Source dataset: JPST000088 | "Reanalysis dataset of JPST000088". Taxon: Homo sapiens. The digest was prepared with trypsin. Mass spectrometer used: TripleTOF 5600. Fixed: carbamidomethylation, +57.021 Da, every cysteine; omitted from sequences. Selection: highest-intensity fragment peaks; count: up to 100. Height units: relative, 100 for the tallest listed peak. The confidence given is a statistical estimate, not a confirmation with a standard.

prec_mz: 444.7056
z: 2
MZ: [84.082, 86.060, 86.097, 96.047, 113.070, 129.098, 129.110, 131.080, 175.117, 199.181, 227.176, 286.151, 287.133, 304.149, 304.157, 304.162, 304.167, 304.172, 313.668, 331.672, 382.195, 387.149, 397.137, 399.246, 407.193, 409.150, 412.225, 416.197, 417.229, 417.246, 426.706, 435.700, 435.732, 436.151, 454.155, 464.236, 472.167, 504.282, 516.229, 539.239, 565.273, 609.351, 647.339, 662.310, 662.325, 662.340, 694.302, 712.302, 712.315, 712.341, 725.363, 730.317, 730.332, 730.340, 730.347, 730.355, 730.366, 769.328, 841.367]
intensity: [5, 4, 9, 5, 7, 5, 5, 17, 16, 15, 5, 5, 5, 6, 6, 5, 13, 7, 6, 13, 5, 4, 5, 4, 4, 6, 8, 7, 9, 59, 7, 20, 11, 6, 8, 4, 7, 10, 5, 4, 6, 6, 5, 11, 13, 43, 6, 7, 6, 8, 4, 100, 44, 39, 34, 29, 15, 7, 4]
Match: SCHSLER - good
PTMs: only the fixed ones
Monoisotopic mass: 887.3920 Da
Intensity explained: 19%
Bond coverage: 4 of 6
Organism: Homo sapiens
Precursor neutral mass: 887.397 Da
Explained peaks: 175.117 [y_1], 304.162 [y_2], 417.246 [y_3], 504.282 [y_4], 472.167 [b_4], 286.151 [y_2-H2O], 287.133 [y_2-NH3], 454.155 [b_4-H2O], 435.700 [p-H2O^2+], 86.097 [immonium L/I]